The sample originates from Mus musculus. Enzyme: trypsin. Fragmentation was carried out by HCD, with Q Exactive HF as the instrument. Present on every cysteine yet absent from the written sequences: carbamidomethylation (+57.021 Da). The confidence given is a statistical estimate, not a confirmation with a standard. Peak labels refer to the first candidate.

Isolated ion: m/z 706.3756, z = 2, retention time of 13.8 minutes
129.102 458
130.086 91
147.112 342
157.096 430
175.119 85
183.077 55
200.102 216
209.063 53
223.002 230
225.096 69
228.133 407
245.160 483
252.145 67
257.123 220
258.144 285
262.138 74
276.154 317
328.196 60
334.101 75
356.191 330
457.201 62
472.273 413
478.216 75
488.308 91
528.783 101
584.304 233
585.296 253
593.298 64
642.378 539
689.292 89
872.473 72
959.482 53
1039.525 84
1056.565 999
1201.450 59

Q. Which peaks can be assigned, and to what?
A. 129.10 a2, 130.09 y1-NH3, 147.11 y1, 157.10 b2, 200.10 int(AQ), 228.13 b3, 257.12 int(GAQ), 258.14 y2-H2O, 276.15 y2, 328.20 a4, 356.19 b4, 457.20 int(PSANS), 472.27 y4, 528.78 y10^2, 584.30 y11-NH3^2, 585.30 int(PSANSK), 593.30 b7-H2O, 872.47 y8, 1056.57 y10

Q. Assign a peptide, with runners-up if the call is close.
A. VGAQPSANSKPVEK, 99%